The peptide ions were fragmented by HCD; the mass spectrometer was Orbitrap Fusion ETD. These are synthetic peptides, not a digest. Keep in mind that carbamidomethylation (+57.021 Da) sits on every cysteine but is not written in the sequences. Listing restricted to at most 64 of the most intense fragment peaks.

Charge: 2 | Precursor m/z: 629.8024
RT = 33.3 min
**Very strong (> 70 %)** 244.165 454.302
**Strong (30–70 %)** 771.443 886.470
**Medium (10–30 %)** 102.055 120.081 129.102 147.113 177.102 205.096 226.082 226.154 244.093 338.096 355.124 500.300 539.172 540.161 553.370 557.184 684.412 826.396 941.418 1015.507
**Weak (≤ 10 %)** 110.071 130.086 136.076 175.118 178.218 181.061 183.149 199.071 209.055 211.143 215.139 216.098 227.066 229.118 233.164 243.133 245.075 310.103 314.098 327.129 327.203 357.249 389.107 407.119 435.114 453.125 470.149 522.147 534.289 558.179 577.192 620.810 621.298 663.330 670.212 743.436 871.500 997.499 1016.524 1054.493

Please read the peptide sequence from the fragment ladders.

The precursor m/z of 629.8024 at charge 2+ translates to a neutral mass of 1257.590 Da.

The y series goes from the C-terminus, and its starting value is water plus a proton (19.018):
y1 147.113: +128.095 = K
y2 244.165: +97.052 = P
y3 357.249: +113.084 = L/I
y4 454.302: +97.053 = P
y5 553.370: +99.068 = V
y6 684.412: +131.042 = M
y7 771.443: +87.031 = S
y8 886.470: +115.027 = D
y9 1015.507: +129.037 = E
Beyond the last y ion, up to the whole peptide (MH+): 243.09 = a gap that may be D + Q, or E + N, or G + W (this step gives no order)

That gives [243.09]EDSMVPLPK; these steps do not settle the rest. Mass does not tell L from I, so L stands for either.

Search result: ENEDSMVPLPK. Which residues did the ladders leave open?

- EN: calculated 243.086, observed 243.09
The peptide's calculated mass is 1257.591 Da.

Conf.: 99%
Interpreted peaks: 244.165 = y2+, 454.302 = y4+, 886.470 = y8+, 771.443 = y7+, 553.370 = y5+, 226.082 = b2-H2O+, 129.102 = y1-H2O+, 684.412 = y6+, 1015.507 = y9+, 557.184 = b5-H2O+, 244.093 = b2+, 102.055 = a1+, 226.154 = y2-H2O+, 147.113 = y1+, 355.124 = b3-H2O+, 216.098 = a2+, 997.499 = y9-H2O+, 470.149 = b4-H2O+, 130.086 = y1-NH3+, 227.066 = b2-NH3+, 357.249 = y3+, 211.143 = int PL, 1016.524 = y9+ isotope, 183.149 = int PL-CO, 558.179 = b5-H2O+ isotope, 245.075 = int ED